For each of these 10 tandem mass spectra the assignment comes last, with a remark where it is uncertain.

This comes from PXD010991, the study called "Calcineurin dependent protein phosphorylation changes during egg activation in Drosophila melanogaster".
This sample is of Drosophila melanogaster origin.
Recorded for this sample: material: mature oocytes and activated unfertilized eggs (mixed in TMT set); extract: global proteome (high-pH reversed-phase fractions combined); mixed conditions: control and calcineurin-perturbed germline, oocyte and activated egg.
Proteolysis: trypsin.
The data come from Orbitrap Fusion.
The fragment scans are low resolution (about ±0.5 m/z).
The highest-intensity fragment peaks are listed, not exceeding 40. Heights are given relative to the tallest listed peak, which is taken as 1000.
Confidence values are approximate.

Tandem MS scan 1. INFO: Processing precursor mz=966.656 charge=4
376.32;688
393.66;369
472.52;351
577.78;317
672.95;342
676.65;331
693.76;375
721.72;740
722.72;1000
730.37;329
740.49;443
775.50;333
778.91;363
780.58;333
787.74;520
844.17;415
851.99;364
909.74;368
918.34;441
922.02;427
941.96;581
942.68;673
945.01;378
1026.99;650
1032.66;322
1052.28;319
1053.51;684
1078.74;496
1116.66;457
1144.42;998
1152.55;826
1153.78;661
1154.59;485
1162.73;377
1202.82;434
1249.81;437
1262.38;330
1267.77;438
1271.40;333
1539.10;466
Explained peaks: 376.32 = y_1 +K[TMT6plex], 942.68 = y_6, 672.95 = y_10^2, 1144.42 = y_18^2, 1053.51 = b_7, 1152.55 = b_8 +V, 941.96 = p-H3PO4^4
Plausible peptides:
1. [TMT6plex]-EADDYDDVDT[Phospho]ES[Phospho]DADDFIVDDN[Deamidated]GRPIAEK[TMT6plex] [strong]
Order taken from the database: E1-D7, D9-E11, S12-V19, D20-G23, R24-E28

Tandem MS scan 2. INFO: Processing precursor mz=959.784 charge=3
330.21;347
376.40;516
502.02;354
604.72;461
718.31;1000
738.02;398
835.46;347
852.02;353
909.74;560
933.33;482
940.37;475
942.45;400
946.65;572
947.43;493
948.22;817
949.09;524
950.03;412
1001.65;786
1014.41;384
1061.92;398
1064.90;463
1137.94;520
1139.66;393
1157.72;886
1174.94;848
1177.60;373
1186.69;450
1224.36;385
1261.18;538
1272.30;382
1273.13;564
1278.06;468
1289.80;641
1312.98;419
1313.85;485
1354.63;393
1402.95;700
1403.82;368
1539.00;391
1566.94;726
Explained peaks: 376.40 = y_1 +K[TMT6plex], 604.72 = y_3 +NN, 946.65 = y_6 +NNN, 1174.94 = y_8 +NN, 738.02 = y_10^2 +YH, 852.02 = y_12^2 +NN, 1224.36 = y_19^2, 1001.65 = b_7, 1289.80 = b_10 +SSN, 1566.94 = b_12 +NY, 909.74 = b_14^2 +HN, 1137.94 = b_18^2, 1157.72 = b_9-H2O or y_8-NH3
Plausible peptides:
1. [TMT6plex]-SNNNN[Deamidated]NLSSNNYHNNNNNNNK[TMT6plex] [very weak]
2. [TMT6plex]-SNNNNN[Deamidated]LSSNNYHNNNNNNNK[TMT6plex] [very weak]
3. [TMT6plex]-SNNNNNLSSNN[Deamidated]YHNNNNNNNK[TMT6plex] [very weak]
4. [TMT6plex]-SN[Deamidated]NNNNLSSNNYHNNNNNNNK[TMT6plex] [very weak]
Same sequence; the site is what is uncertain.

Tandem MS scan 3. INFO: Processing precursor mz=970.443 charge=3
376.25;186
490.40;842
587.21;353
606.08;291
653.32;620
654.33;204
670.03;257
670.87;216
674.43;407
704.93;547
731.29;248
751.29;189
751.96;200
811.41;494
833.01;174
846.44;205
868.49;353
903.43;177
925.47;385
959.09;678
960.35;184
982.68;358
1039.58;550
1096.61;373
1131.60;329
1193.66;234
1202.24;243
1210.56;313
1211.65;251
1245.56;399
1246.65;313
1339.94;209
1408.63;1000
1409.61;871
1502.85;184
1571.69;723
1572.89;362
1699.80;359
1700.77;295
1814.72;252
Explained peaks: 376.25 = y_1 +K[TMT6plex], 490.40 = y_2 +N, 653.32 = y_3 +Y, 811.41 = y_5 +GT, 868.49 = y_6 +G, 925.47 = y_7 +G, 982.68 = y_8 +G, 1039.58 = y_9 +G, 1096.61 = y_10 +G, 606.08 = y_11^2 +N, 670.03 = y_12^2 +Q, 751.29 = y_13^2 +Y, 833.01 = y_14^2 +Y, 587.21 = b_3 +[TMT6plex]-NNE, 674.43 = b_4 +S, 731.29 = b_5 +G, 846.44 = b_6 +N[Deamidated], 903.43 = b_7 +G, 960.35 = b_8 +G, 1131.60 = b_10 +GN, 1245.56 = b_11 +N, 1408.63 = b_12 +Y, 704.93 = b_12^2, 1571.69 = b_13 +Y, 1699.80 = b_14 +Q, 1193.66 = y_11-NH3, 1210.56 = y_11 or b_23^2, 654.33 = y_3 M+1, 1246.65 = b_11 M+1, 1409.61 = b_12 M+1, 1572.89 = b_13 M+1, 1700.77 = b_14 M+1
Plausible peptides:
1. [TMT6plex]-NNESGN[Deamidated]GGGNNYYQNGGGGGGTYNK[TMT6plex] [strong]
Order taken from the database: N1-E3, G9-N10, G21-T22

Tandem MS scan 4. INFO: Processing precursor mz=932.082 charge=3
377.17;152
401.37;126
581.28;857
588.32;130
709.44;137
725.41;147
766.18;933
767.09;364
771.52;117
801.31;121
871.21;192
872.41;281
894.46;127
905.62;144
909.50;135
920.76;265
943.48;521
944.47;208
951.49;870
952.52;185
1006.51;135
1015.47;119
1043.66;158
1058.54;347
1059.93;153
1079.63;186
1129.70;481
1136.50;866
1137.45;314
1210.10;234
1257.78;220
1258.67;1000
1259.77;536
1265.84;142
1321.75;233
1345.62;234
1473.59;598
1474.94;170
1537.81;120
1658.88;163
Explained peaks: 377.17 = y_3 +DSR, 581.28 = y_5 +GF, 709.44 = y_6 +Q, 894.46 = y_8 +QG, 951.49 = y_9 +G, 1079.63 = y_10 +Q, 1136.50 = y_11 +G, 1321.75 = y_13 +GQ, 725.41 = y_14^2 +Q, 401.37 = b_3 +[TMT6plex]-GGG, 801.31 = b_7, 872.41 = b_8 +A, 943.48 = b_9 +A, 1058.54 = b_10 +D, 1129.70 = b_11 +A, 1258.67 = b_12 +E, 1345.62 = b_13 +S, 1473.59 = b_14 +Q, 1658.88 = b_16 +GQ, 1043.66 = b_21^2, 766.18 = b_15^2 or y_7, 944.47 = b_9 M+1, 952.52 = y_9 M+1, 1137.45 = y_11 M+1, 1259.77 = b_12 M+1
Plausible peptides:
1. [TMT6plex]-GGGGNNN[Deamidated]AADAESQGQGQGQGQGFDSR [weak]
2. [TMT6plex]-GGGGNN[Deamidated]NAADAESQGQGQGQGQGFDSR [very weak]
3. [TMT6plex]-GGGGN[Deamidated]NNAADAESQGQGQGQGQGFDSR [very weak]
Same sequence; the site is what is uncertain.

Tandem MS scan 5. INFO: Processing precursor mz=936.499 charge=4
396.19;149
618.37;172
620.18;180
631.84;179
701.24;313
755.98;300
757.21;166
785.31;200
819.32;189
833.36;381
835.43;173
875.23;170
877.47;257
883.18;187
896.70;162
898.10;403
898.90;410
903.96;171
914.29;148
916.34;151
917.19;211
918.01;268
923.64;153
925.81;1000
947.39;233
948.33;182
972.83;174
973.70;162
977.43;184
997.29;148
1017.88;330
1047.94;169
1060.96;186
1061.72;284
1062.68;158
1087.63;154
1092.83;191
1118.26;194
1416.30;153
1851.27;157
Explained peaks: 833.36 = y_7, 701.24 = y_10^2 +PLK[TMT6plex], 898.90 = y_15^2, 631.84 = y_16^3 +P, 1060.96 = y_18^2 +QV, 618.37 = b_4, 1061.72 = b_9, 925.81 = b_16^2, 1087.63 = b_20^2, 898.10 = y_16-H3PO4^2, 785.31 = y_12^2 or y_13-H3PO4^2, 947.39 = b_8 or y_16^2, 1062.68 = b_9 M+1
Plausible peptides:
1. [TMT6plex]-SMVAGGQSNNGNYLQVPGAVAPPLK[TMT6plex]PPTVS[Phospho]PR as its M+1 isotope [moderate]
2. [TMT6plex]-SMVAGGQSNNGNYLQVPGAVAPPLK[TMT6plex]PPT[Phospho]VSPR as its M+1 isotope [very weak]
3. [TMT6plex]-SMVAGGQSNN[Deamidated]GNYLQVPGAVAPPLK[TMT6plex]PPT[Phospho]VSPR [very weak]

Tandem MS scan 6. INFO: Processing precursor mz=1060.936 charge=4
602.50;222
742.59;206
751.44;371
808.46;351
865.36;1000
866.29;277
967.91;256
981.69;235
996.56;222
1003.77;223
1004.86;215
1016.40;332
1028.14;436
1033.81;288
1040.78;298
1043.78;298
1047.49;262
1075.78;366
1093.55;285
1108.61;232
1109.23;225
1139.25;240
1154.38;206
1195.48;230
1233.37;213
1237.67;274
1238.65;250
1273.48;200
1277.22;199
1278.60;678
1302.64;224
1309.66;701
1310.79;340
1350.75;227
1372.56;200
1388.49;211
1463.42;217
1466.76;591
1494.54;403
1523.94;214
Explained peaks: 751.44 = y_7, 808.46 = y_8 +G, 865.36 = y_9 +G, 1108.61 = y_12 +GGE, 1195.48 = y_13 +S, 1309.66 = y_15 +GG, 1109.23 = b_15^2, 1237.67 = b_18^2 +GEA, 1388.49 = b_21^2 +EGD, 1494.54 = b_24^2 +GVG, 1016.40 = b_14-H3PO4^2, 866.29 = y_9 M+1, 1310.79 = y_15 M+1
Plausible peptides:
1. [TMT6plex]-GGDWS[Phospho]DDEDTAK[TMT6plex]S[Phospho]FSGEAEGDGVGGSGGEGGGYQGGNR as its M+1 isotope [very weak]
2. [TMT6plex]-GGDWS[Phospho]DDEDTAK[TMT6plex]SFS[Phospho]GEAEGDGVGGSGGEGGGYQGGNR as its M+1 isotope [very weak]
3. [TMT6plex]-GGDWS[Phospho]DDEDT[Phospho]AK[TMT6plex]SFSGEAEGDGVGGSGGEGGGYQGGNR as its M+1 isotope [very weak]
4. [TMT6plex]-GGDWSDDEDTAK[TMT6plex]S[Phospho]FS[Phospho]GEAEGDGVGGSGGEGGGYQGGNR as its M+1 isotope [very weak]
Same sequence; the site is what is uncertain.

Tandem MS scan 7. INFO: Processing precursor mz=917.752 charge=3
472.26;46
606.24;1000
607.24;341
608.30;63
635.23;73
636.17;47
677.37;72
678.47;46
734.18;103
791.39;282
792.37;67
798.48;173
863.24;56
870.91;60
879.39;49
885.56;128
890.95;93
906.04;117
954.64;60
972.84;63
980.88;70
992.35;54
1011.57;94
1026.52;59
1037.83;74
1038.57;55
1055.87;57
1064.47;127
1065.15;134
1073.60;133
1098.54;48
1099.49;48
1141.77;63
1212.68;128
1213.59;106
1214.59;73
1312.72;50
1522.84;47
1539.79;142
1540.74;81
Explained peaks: 606.24 = y_5, 677.37 = y_6 +A, 734.18 = y_7 +G, 791.39 = y_8 +G, 954.64 = y_9 +Y, 1011.57 = y_10 +G, 1098.54 = y_11 +S, 1212.68 = y_12 +N, 472.26 = b_2 +[TMT6plex]-NQ, 635.23 = b_3 +Y, 798.48 = b_4 +Y, 1026.52 = b_6 +NN, 1312.72 = b_9 +N[Deamidated]GN, 1539.79 = b_12 +GGI, 870.91 = b_14^2 +NS, 980.88 = b_16^2 +GY, 1073.60 = b_19^2 +GGA, 1064.47 = b_19-H2O^2, 607.24 = y_5 M+1, 792.37 = y_8 M+1, 1213.59 = y_12 M+1, 1540.74 = b_12 M+1
Plausible peptides:
1. [TMT6plex]-NQYYNNN[Deamidated]GNGGINSGYGGAPGYNR [weak]
2. [TMT6plex]-NQYYNNNGN[Deamidated]GGINSGYGGAPGYNR [weak]
Same sequence; the site is what is uncertain.

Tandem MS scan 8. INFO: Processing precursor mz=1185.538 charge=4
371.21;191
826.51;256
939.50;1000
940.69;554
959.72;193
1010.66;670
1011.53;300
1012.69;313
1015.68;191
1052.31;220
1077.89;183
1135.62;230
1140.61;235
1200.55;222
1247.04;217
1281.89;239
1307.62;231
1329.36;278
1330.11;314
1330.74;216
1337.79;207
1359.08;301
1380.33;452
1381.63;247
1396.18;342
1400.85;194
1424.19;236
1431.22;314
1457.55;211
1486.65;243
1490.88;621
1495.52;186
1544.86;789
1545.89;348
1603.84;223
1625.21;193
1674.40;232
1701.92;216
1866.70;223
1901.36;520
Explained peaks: 371.21 = y_3 +VPR, 939.50 = y_9, 1010.66 = y_10 +A, 1337.79 = y_13 +PTE, 826.51 = y_16^2 +QEG, 1330.74 = b_10, 1400.85 = y_26-H3PO4^2, 1077.89 = b_17-H3PO4^2, 1495.52 = b_24-H3PO4^2, 1329.36 = b_20^2 or y_35-H2O^3, 940.69 = y_9 M+1, 1011.53 = y_10 M+1
Plausible peptides:
1. [TMT6plex]-M[Oxidation]SITGVRPQDLS[Phospho]DDDS[Phospho]EIEYSDEVQEGPTEAPTAEAVVPR as its M+1 isotope [very weak]
2. [TMT6plex]-M[Oxidation]S[Phospho]ITGVRPQDLSDDDS[Phospho]EIEYSDEVQEGPTEAPTAEAVVPR as its M+1 isotope [very weak]
3. [TMT6plex]-M[Oxidation]S[Phospho]ITGVRPQDLS[Phospho]DDDSEIEYSDEVQEGPTEAPTAEAVVPR as its M+1 isotope [very weak]
4. [TMT6plex]-M[Oxidation]SITGVRPQDLS[Phospho]DDDSEIEYS[Phospho]DEVQEGPTEAPTAEAVVPR as its M+1 isotope [very weak]
Same sequence; the site is what is uncertain.

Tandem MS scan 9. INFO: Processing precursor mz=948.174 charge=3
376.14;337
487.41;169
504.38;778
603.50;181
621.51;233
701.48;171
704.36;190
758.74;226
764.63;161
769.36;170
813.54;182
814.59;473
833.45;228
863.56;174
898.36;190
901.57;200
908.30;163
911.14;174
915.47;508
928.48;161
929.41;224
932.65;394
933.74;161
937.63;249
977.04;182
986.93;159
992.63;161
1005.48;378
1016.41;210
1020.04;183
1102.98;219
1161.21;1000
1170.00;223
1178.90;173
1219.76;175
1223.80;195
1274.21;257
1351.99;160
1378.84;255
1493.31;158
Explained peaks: 504.38 = y_2 +QK[TMT6plex], 603.50 = y_3 +V, 833.45 = y_5 +ET, 932.65 = y_6 +V, 1223.80 = y_9 +GSF, 701.48 = b_5, 928.48 = b_7 +IN, 1378.84 = b_11, 1005.48 = b_17^2, 1170.00 = b_20^2 +ETV, 1161.21 = b_20-H2O^2, 487.41 = a_3 or y_2-NH3, 814.59 = b_6 or y_12^2, 933.74 = y_6 M+1
Plausible peptides:
1. [TMT6plex]-SVVDAINDN[Deamidated]GYLQGSFVETVQK[TMT6plex] [moderate]
2. [TMT6plex]-SVVDAIN[Deamidated]DNGYLQGSFVETVQK[TMT6plex] [very weak]
Same sequence; the site is what is uncertain.

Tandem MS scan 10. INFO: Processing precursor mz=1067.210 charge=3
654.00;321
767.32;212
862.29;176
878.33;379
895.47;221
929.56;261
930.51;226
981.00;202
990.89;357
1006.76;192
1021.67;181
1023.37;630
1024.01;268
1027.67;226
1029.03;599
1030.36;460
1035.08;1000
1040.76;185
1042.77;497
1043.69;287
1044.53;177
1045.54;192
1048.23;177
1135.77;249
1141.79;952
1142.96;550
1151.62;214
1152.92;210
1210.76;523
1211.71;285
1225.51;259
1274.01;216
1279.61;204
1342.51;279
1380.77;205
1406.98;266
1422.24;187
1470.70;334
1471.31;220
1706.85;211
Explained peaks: 654.00 = y_5, 767.32 = y_6 +L, 895.47 = y_7 +Q, 1023.37 = y_8 +Q, 1151.62 = y_9 +Q, 1279.61 = y_10 +Q, 1380.77 = y_11 +T, 1030.36 = y_17^2, 929.56 = b_7, 1042.77 = b_8 +I, 1141.79 = b_9 +V, 1706.85 = b_14, 1152.92 = b_19^2, 1274.01 = b_21^2 +QL, 1342.51 = b_22^2 +H, 1470.70 = b_24^2 +QQ, 981.00 = y_17-H3PO4^2, 1210.76 = b_10-H3PO4, 1043.69 = b_8 M+1, 1142.96 = b_9 M+1, 1211.71 = b_10-H3PO4 M+1
Plausible peptides:
1. [TMT6plex]-STTPISLIVS[Phospho]PTAELTQQQQLHQQQN [moderate]
2. [TMT6plex]-STTPISLIVSPT[Phospho]AELTQQQQLHQQQN [very weak]
3. [TMT6plex]-STTPISLIVSPTAELT[Phospho]QQQQLHQQQN [very weak]
Same sequence; the site is what is uncertain.